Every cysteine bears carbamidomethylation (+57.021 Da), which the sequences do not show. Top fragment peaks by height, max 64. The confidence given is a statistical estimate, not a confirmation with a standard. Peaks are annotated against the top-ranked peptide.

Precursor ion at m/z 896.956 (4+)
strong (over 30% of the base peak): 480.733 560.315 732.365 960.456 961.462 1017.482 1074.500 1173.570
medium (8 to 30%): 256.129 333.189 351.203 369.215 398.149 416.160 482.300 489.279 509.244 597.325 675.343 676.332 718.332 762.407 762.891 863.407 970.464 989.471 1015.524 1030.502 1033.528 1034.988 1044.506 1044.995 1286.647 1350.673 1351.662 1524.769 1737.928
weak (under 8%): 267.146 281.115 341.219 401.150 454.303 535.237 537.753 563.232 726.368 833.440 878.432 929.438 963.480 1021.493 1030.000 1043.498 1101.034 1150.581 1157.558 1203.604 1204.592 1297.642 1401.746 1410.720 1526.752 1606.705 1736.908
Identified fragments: 333.189 y3 | 489.279 y5 | 560.315 y6 | 675.343 y7 | 732.365 y8 | 863.407 y9 | 960.456 y10 | 480.733 y10^2+ | 1017.482 y11 | 509.244 y11^2+ | 1074.500 y12 | 537.753 y12^2+ | 1173.570 y13 | 1286.647 y14 | 1030.000 y21-17^2+ | 256.129 int PAS | 369.215 int IPAS | 401.150 int PMGD | 416.160 int PCGT | 482.300 int PASLL | 563.232 int PCGTF | 597.325 int PASLLD | 961.462 y10 isotope | 1030.502 y21-17^2+ isotope
Interpretation: VIPASLLDESTVFHINPCGTFIVGGPMGDAGVTGR - high, 90%
Molecular formula: C158H250N42O49S2
Calculated monoisotopic mass: 3583.7803 Da
Backbone bonds with an ion: 11 of 34
Precursor neutral mass: 3583.795 Da

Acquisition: The proteins had been digested by trypsin. The experiment used HCD for fragmentation.